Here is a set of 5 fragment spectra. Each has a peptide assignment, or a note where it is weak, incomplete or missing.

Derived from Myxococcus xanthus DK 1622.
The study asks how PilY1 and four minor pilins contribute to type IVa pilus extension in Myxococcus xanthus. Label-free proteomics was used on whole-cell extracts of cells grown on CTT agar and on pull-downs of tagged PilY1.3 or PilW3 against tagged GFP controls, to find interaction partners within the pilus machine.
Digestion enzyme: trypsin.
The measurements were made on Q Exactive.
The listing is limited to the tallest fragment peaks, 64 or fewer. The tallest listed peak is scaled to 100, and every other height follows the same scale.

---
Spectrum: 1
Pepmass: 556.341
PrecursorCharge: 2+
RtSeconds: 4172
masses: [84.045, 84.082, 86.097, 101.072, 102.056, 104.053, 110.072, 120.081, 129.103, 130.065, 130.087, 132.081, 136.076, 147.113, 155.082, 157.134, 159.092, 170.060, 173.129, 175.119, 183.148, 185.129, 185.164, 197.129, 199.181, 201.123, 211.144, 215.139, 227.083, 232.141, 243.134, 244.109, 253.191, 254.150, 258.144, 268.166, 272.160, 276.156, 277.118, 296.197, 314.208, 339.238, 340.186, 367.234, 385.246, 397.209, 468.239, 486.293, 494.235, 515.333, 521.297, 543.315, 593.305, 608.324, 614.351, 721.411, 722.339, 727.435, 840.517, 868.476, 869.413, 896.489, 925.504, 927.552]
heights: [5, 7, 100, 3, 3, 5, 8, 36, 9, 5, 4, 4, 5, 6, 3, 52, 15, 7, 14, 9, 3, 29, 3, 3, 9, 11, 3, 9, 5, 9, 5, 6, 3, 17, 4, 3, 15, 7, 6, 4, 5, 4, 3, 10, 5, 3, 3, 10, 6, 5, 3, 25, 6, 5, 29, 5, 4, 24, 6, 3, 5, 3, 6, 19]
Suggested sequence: ALSLLAGPLEK
P(correct): 99%
Matched peaks: 86.097 L/I immonium, 157.134 a2, 185.129 b2, 614.351 y6, 543.315 y5, 727.435 y7, 927.552 y9, 254.150 b3-H2O, 272.160 b3, 173.129 int(LS-CO), 201.123 int(LS), 367.234 b4-H2O, 486.293 y4, 215.139 int(LE-CO), 129.103 y1-H2O, 84.082 K-NH3 immonium, 276.156 y2, 840.517 y8, 147.113 y1, 314.208 int(LSL), 84.045 E-H2O immonium, 385.246 b4, 243.134 int(LE), 296.197 int(LSL-H2O), 258.144 y2-H2O, 130.087 y1-NH3, 397.209 int(GPLE), 183.148 int(PL-CO), 155.082 int(GP), 102.056 E immonium, 268.166 int(GPL), 211.144 int(PL), 340.186 int(PLE)

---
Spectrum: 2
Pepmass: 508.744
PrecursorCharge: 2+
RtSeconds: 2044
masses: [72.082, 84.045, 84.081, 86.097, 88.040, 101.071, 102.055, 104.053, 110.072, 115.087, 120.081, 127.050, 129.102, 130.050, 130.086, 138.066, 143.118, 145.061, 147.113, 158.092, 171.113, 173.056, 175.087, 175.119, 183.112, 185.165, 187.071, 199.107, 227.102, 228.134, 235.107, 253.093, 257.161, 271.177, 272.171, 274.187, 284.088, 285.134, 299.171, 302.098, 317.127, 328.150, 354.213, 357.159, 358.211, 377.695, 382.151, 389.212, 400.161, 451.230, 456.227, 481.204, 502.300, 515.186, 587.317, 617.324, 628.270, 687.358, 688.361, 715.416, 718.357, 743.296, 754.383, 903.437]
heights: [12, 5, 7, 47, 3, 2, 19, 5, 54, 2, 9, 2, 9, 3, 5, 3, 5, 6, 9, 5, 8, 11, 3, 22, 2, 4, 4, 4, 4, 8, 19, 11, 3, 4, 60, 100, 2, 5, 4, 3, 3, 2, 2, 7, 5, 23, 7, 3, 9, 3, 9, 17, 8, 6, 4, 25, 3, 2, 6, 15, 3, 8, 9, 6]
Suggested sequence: DFHDLDVR
P(correct): 99%
Matched peaks: 274.187 y2, 110.072 H immonium, 86.097 L/I immonium, 617.324 y5, 377.695 y6(2+), 175.119 y1, 235.107 a2, 481.204 int(HDLD), 72.082 V immonium, 253.093 int(HD), 120.081 F immonium, 400.161 b3, 754.383 y6, 502.300 y4, 743.296 b6, 382.151 b3-H2O, 515.186 b4, 158.092 y1-NH3, 285.134 int(FH), 628.270 b5, 88.040 a1, 257.161 y2-NH3, 451.230 y7(2+), 389.212 y3
Probably mixed in: LGGAMLSDPR, 2+, precursor 508.76. Ions: 171.113 b2, 228.134 b3, 272.171 y2, 299.171 b4, 587.317 y5, 718.357 y6, 903.437 y9

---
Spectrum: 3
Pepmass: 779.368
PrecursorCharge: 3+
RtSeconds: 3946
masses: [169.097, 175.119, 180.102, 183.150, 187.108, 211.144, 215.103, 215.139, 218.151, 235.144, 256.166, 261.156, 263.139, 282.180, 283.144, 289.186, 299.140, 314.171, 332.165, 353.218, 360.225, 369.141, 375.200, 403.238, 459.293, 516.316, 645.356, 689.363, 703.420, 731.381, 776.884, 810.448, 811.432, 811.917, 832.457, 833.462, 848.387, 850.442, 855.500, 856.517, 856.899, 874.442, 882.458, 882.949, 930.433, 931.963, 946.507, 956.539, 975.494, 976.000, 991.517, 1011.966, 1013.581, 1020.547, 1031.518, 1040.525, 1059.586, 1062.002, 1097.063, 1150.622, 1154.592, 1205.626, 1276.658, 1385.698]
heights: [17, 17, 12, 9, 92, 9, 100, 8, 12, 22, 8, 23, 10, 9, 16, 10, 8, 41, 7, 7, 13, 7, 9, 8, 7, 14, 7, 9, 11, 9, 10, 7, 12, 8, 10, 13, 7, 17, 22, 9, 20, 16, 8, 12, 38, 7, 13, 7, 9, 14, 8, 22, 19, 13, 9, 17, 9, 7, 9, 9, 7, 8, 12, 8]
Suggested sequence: DVVYFC(cam)ADDTHGTPIELNAAK
P(correct): 99%
Matched peaks: 215.103 b2, 187.108 a2, 314.171 b3, 930.433 y17(2+), 235.144 int(VY-CO), 855.500 y8, 1011.966 y18(2+), 856.899 y16(2+), 516.316 y5, 218.151 y2, 263.139 int(VY), 776.884 y15(2+), 289.186 y3, 1150.622 y11, 183.150 int(PI-CO), 211.144 int(PI), 645.356 y6, 956.539 y9, 848.387 y16-NH3(2+)

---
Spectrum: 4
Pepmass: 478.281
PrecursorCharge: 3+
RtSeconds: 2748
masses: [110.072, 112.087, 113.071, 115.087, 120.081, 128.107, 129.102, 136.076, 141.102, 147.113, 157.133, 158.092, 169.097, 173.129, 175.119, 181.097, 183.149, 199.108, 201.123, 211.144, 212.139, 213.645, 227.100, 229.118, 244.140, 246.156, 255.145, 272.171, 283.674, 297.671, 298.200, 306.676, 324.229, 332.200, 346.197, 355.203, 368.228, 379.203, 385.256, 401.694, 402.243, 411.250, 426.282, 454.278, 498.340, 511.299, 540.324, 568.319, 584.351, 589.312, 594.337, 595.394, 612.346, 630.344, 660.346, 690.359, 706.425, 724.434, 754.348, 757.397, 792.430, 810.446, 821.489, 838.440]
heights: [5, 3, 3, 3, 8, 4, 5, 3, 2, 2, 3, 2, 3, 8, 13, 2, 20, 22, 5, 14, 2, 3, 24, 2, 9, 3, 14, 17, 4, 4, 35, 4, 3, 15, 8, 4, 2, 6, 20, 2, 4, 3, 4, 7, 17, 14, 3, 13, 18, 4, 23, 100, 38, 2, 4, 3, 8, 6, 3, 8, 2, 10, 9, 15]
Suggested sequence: SRPIGTPEPLLPR
P(correct): 99%
Matched peaks: 595.394 y5, 612.346 b6, 298.200 y5(2+), 594.337 b6-H2O, 199.108 int(TP), 183.149 int(PI-CO), 385.256 y3, 584.351 a6, 498.340 y4, 272.171 y2, 838.440 b8, 511.299 b5, 255.145 y2-NH3, 211.144 int(PI), 175.119 y1, 810.446 a8, 821.489 y7, 244.140 b2, 346.197 b7-H2O(2+), 706.425 y6-H2O, 454.278 b4, 724.434 y6, 306.676 b6(2+), 402.243 y7-H2O(2+), 426.282 a4, 297.671 b6-H2O(2+), 355.203 b7(2+), 411.250 y7(2+), 112.087 R-NH3 immonium, 324.229 int(PLL), 368.228 y3-NH3, 158.092 y1-NH3, 181.097 int(TP-H2O)

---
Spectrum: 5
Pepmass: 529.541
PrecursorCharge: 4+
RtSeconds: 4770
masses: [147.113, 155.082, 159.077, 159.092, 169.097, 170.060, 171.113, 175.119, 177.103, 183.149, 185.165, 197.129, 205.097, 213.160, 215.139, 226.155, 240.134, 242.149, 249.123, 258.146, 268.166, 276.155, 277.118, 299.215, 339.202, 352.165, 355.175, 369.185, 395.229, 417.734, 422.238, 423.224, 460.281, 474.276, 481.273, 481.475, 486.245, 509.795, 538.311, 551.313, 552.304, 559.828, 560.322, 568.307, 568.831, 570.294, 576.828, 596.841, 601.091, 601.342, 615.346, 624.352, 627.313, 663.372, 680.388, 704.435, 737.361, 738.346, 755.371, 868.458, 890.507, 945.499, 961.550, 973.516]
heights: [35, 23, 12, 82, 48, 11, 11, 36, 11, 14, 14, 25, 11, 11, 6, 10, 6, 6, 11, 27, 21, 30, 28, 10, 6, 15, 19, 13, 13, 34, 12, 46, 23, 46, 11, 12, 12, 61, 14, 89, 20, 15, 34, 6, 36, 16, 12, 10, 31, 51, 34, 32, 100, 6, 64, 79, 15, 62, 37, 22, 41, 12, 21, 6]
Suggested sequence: KPGFIHPGLATQLQGFFEK
P(correct): 50%
Runners-up: KPGFLHPGLATQLQGFFEK (confidence 50%)
Matched peaks (best match): 627.313 y5, 551.313 b11-H2O(2+), 680.388 b6, 738.346 y6-NH3, 509.795 b10(2+), 474.276 b9(2+), 423.224 y3, 755.371 y6, 147.113 y1, 615.346 b12-H2O(2+), 560.322 b11(2+), 417.734 b8(2+), 624.352 b12(2+), 276.155 y2, 277.118 int(FE), 258.146 y2-H2O, 155.082 int(PG), 868.458 y7, 268.166 int(PGL), 570.294 y4, 737.361 y6-H2O, 352.165 int(GFF), 369.185 y6-H2O(2+), 945.499 y17(2+), 249.123 int(FE-CO), 171.113 int(GL), 177.103 int(GF-CO), 205.097 int(GF), 226.155 b2, 242.149 int(QL), 339.202 int(PGLA), 568.307 int(PGLATQ)